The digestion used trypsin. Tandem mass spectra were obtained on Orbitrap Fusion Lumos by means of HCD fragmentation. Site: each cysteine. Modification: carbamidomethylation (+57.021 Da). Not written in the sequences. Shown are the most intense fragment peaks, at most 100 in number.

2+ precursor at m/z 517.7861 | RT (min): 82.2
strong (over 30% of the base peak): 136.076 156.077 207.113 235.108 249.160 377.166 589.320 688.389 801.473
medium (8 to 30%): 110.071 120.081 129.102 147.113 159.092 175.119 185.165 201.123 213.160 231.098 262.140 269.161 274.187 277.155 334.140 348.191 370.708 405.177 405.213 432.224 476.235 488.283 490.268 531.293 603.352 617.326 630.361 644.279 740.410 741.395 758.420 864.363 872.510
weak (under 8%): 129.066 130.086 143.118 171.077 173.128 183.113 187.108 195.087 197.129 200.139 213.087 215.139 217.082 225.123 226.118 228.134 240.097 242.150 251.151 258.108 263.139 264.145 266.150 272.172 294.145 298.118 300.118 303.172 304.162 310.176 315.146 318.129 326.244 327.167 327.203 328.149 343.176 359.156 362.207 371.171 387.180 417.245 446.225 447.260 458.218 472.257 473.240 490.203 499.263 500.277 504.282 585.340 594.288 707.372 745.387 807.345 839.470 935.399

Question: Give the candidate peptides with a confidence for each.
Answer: YIQVVYLH (prob. 99%)

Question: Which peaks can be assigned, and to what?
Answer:
110.07,imm H
136.08,imm Y
156.08,y1
249.16,a2
251.15,y2-H2O
266.15,y4++
269.16,y2
277.16,b2
327.20,internal-QVV
362.21,internal-VVY
405.21,b3
432.22,y3
490.27,internal-QVVY
504.28,b4
531.29,y4
585.34,b5-H2O
603.35,b5
630.36,y5
741.40,y6-NH3
758.42,y6

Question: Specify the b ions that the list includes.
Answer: b2, b3, b4 and b5.

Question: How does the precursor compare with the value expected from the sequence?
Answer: Error -2.0 ppm vs. calculated m/z 517.7871.